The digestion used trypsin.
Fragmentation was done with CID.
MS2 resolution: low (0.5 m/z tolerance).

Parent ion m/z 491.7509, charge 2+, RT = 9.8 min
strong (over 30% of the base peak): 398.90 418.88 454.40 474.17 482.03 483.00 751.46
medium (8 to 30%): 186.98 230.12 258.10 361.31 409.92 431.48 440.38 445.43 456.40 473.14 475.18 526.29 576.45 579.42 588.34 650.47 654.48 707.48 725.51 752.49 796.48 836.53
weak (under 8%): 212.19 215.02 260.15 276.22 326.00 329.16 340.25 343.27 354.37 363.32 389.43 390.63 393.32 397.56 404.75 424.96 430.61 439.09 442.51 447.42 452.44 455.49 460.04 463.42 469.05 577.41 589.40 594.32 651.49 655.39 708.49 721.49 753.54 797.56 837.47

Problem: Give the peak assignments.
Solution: a3 230.12; b3 258.10; y3 276.22; b4 329.16; y7 2+ 363.32; y4 389.43; y8 2+ 398.90; b8 2+ 418.88; b5-NH3 440.38; b9 2+ 454.40; y9 2+ 456.40; precursor-H2O 2+ 483.00; y5 526.29; b6-H2O 576.45; b6 594.32; y6 654.48; y6 isotope 655.39; b7 707.48; y7 725.51; y8 796.48; y8 isotope 797.56; b8 836.53; b8 isotope 837.47

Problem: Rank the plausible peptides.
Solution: ADAAKHLEAG
Certainty: confident